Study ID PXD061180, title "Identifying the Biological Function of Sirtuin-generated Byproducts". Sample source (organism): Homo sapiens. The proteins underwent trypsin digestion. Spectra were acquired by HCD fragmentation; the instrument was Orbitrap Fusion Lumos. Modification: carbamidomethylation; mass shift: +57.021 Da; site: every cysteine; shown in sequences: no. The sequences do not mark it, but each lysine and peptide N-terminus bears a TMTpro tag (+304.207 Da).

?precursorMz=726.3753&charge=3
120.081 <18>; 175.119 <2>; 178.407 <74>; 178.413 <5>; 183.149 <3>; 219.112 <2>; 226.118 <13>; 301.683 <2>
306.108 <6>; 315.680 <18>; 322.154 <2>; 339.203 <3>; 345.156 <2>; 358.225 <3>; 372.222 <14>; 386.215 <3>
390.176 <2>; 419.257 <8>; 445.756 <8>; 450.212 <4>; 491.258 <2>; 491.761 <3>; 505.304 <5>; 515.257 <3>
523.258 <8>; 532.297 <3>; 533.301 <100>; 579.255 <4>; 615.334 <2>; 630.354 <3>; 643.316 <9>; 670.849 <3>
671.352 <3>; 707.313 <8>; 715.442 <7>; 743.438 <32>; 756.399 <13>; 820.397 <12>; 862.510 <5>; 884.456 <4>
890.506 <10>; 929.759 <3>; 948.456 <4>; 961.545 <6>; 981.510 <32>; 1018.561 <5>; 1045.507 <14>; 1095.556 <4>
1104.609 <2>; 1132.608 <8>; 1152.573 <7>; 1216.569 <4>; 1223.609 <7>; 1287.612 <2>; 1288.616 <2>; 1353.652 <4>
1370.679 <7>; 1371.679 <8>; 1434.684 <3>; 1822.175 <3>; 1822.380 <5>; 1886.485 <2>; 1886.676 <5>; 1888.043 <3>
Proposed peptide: NNPLFAGNPQLQEQM[+15.9949]R
Certainty: 0.99
Calculated monoisotopic mass: 2176.1020 Da
Mass error: +1.0 ppm
Share of listed intensity explained: 70%
Protein: Ubiquilin-1 (UBQLN1, Q9UMX0)
Taxon: Homo sapiens
Neutral mass: 2176.104 Da
Termini: one end was not made by the enzyme
Order not shown by the fragments: none
Ions assigned:
120.081 <18> [imm F]; 175.119 <2> [y1]; 178.407 <74> [?]; 178.413 <5> [?]; 183.149 <3> [?]; 219.112 <2> [int(FA)]; 226.118 <13> [int(PQ)]; 301.683 <2> [?]
306.108 <6> [?]; 315.680 <18> [?]; 322.154 <2> [y2]; 339.203 <3> [int(PQL)]; 345.156 <2> [y5-H2O++]; 358.225 <3> [?]; 372.222 <14> [?]; 386.215 <3> [y3-CH4SO]
390.176 <2> [int(FAGN)]; 419.257 <8> [b1]; 445.756 <8> [?]; 450.212 <4> [y3]; 491.258 <2> [y8-CH4SO++]; 491.761 <3> [?]; 505.304 <5> [a2]; 515.257 <3> [y4-CH4SO]
523.258 <8> [y8++]; 532.297 <3> [?]; 533.301 <100> [b2]; 579.255 <4> [y4]; 615.334 <2> [?]; 630.354 <3> [b3]; 643.316 <9> [y5-CH4SO]; 670.849 <3> [?]
671.352 <3> [?]; 707.313 <8> [y5]; 715.442 <7> [a4]; 743.438 <32> [b4]; 756.399 <13> [y6-CH4SO]; 820.397 <12> [y6]; 862.510 <5> [a5]; 884.456 <4> [y7-CH4SO]
890.506 <10> [b5]; 929.759 <3> [?]; 948.456 <4> [y7]; 961.545 <6> [b6]; 981.510 <32> [y8-CH4SO]; 1018.561 <5> [b7]; 1045.507 <14> [y8]; 1095.556 <4> [y9-CH4SO]
1104.609 <2> [a8]; 1132.608 <8> [b8]; 1152.573 <7> [y10-CH4SO]; 1216.569 <4> [y10]; 1223.609 <7> [y11-CH4SO]; 1287.612 <2> [y11]; 1288.616 <2> [y11 13C]; 1353.652 <4> [?]
1370.679 <7> [y12-CH4SO]; 1371.679 <8> [y12-CH4SO 13C]; 1434.684 <3> [y12]; 1822.175 <3> [?]; 1822.380 <5> [?]; 1886.485 <2> [?]; 1886.676 <5> [?]; 1888.043 <3> [?]